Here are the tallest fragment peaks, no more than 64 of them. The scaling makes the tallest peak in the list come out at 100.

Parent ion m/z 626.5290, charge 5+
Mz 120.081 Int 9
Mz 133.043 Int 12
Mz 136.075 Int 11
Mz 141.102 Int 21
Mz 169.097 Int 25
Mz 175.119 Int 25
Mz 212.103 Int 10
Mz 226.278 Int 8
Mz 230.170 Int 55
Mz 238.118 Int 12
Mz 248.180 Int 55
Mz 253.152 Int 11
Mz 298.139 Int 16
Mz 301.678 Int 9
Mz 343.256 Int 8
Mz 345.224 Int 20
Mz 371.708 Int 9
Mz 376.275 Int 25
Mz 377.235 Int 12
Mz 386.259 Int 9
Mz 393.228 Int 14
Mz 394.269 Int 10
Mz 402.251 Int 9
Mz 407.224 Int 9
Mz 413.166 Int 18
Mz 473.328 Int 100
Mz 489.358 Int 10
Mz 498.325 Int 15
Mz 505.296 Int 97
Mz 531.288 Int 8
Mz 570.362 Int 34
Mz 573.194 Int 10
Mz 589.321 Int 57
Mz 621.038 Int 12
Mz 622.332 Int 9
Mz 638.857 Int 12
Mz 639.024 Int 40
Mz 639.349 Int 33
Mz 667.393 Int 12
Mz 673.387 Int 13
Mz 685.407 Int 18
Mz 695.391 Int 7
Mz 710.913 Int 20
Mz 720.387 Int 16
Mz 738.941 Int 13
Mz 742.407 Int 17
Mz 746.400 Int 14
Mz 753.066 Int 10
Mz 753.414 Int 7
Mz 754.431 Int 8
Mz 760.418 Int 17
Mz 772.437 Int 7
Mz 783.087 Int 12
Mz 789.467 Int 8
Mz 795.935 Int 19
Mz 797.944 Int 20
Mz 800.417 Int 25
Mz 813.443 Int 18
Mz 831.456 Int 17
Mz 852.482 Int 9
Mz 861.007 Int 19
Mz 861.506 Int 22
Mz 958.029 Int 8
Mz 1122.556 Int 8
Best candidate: unknown

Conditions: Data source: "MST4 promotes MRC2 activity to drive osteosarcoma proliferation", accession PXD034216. Source species: Homo sapiens. Conditions of this sample: strain: SaOS-2; material: osteosarcoma cells; tmt mix: MST4 overexpression and empty vector control, three replicates each. The peptides result from digestion with trypsin. The measurements used Orbitrap Fusion as the mass spectrometer and HCD for fragmentation.